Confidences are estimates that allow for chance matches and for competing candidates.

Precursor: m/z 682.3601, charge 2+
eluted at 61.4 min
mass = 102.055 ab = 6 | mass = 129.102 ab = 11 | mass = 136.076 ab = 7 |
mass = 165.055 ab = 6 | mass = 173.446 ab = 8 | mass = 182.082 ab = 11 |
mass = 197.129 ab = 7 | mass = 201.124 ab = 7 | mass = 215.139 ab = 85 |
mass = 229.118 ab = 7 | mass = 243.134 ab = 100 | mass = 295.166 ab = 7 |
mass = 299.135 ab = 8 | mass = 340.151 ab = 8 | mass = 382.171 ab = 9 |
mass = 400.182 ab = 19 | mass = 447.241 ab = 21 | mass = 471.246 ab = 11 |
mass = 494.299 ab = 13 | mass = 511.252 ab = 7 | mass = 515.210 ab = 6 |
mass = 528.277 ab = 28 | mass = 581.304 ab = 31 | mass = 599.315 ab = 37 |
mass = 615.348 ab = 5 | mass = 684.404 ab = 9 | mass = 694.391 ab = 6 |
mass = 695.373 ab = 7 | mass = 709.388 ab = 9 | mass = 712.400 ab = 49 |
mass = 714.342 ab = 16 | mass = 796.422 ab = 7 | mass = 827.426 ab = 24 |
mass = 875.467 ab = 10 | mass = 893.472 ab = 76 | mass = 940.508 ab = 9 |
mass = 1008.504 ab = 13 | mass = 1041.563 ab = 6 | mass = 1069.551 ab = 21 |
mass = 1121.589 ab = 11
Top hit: LELDPSNTKALY
Assignment confidence: confident, 99%
PTMs: none | Chemical formula: C61H98N14O21 | Matched intensity: 71% | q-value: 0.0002 | Species: Homo sapiens | Measured neutral mass: 1362.706 Da
Peaks accounted for: 243.134 -> b(2), 215.139 -> a(2), 893.472 -> y(8), 599.315 -> int(PSNTKA), 528.277 -> int(PSNTK), 1069.551 -> b(10), 447.241 -> y(8)^2+, 400.182 -> int(PSNT), 494.299 -> y(4), 1008.504 -> y(9), 471.246 -> b(4), 182.082 -> y(1), 1121.589 -> y(10), 875.467 -> y(8)-18, 709.388 -> y(6), 299.135 -> int(PSN), 136.076 -> imm(Y), 201.124 -> int(LD-28), 796.422 -> y(7), 229.118 -> int(LD), 295.166 -> y(2), 102.055 -> imm(E), 1041.563 -> a(10)

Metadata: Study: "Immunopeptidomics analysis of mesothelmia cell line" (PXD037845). Sample species: Homo sapiens. Was there a digestion step? No, the peptides were measured without protease treatment. Run on Orbitrap Fusion.